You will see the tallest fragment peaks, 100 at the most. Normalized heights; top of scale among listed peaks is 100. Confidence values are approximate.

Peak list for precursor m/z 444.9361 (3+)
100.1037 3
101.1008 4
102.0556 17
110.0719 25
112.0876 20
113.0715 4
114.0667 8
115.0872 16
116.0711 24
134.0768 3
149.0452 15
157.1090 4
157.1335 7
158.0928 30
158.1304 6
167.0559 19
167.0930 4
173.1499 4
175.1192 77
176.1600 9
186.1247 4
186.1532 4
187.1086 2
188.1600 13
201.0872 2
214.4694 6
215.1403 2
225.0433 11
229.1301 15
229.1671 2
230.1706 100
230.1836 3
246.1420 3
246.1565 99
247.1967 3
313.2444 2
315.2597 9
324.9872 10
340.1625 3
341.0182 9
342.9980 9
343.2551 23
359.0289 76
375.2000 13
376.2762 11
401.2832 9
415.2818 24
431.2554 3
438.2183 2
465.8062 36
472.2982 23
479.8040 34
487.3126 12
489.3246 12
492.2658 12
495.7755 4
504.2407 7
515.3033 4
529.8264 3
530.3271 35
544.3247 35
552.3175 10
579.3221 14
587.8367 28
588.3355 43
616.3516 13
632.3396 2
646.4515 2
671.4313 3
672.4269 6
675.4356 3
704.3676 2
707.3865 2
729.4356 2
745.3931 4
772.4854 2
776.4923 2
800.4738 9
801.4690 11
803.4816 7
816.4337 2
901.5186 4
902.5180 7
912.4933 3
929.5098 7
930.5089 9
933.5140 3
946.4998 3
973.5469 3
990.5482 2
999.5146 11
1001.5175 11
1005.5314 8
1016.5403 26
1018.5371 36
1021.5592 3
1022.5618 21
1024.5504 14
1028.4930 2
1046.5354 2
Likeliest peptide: (+229.16)-LEK(+229.16)EEAR
Reliability: almost certain, 99%
Runners-up: -
PTMs: a TMT 6/10/11-plex tag on the N-terminus and a TMT 6/10/11-plex tag on K3; Elemental formula: C52[13C]8H103N13[15N]2O18; Theoretical neutral mass: 1331.7815 Da; Error: +3.8 ppm; Bonds covered: 6 of 6; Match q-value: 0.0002; Species: Mus musculus; Observed mass: 1331.786 Da; Order not shown by the fragments: none
Interpreted peaks: {"175.1192": "y(1)", "246.1565": "y(2)", "375.2000": "y(3)", "504.2407": "y(4)", "431.2554": "y(5)^2+", "990.5482": "y(6)", "495.7755": "y(6)^2+", "343.2551": "b(1)", "472.2982": "b(2)", "415.2818": "b(3)^2+", "479.8040": "b(4)^2+", "544.3247": "b(5)^2+", "157.1090": "y(1)-18", "158.0928": "y(1)-17", "229.1301": "y(2)-17", "315.2597": "a(1)", "616.3516": "internal EK(+229.16)E", "745.3931": "internal EK(+229.16)EE", "102.0556": "E immonium", "112.0876": "R-17 immonium", "230.1706": "cleaved tag"}

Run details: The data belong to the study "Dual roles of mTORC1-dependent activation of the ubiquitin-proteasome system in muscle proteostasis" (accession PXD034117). The sample was prepared from Mus musculus. Peptides were generated by digestion with trypsin. Acquisition was done on Q Exactive HF.